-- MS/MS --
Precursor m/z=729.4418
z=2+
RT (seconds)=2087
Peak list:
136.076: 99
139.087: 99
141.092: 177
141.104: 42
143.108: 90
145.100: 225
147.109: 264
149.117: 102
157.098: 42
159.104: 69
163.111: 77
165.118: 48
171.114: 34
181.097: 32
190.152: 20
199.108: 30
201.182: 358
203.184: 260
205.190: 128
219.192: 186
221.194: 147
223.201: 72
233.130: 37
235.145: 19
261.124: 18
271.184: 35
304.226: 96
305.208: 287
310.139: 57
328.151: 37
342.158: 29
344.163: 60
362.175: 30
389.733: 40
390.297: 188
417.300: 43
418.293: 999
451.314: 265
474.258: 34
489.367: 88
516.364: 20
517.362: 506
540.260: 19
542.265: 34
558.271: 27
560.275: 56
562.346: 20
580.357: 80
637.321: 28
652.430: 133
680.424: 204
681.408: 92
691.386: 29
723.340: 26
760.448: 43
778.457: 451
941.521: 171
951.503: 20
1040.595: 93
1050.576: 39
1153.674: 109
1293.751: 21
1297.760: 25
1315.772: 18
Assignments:
136.076 immonium Y
171.114 internal PT-CO
181.097 internal PT-H2O
199.108 internal PT
261.124 internal YP
305.208 intact tag
310.139 internal PTE-H2O
328.151 internal PTE
389.733 y4 2+
390.297 a1
418.293 b1
451.314 y1
489.367 a2
517.362 b2
562.346 y2-H2O
580.357 y2
652.430 a3
680.424 b3
681.408 y3
760.448 y4-H2O
778.457 y4
941.521 y5
1040.595 y6
Putative IDs:
#1 [+304.2054]-IVYPTEK[+304.2054], 0.99
Mods: an iTRAQ 8-plex tag on the N-terminus and an iTRAQ 8-plex tag on K7
Elemental formula: C54[13C]14H112N14[15N]2O18
Calculated monoisotopic mass: 1456.8751 Da
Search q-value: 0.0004
Measured neutral mass: 1456.869 Da
Residues whose order the peaks leave open: none

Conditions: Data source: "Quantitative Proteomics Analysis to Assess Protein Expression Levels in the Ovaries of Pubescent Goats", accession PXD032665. Source species: Capra hircus. Recorded for this sample: strain: Anhui white goat; material: ovary; itraq mix: prepubertal and pubertal ovaries. Proteolytic enzyme: trypsin. Instrument used: Q Exactive HF.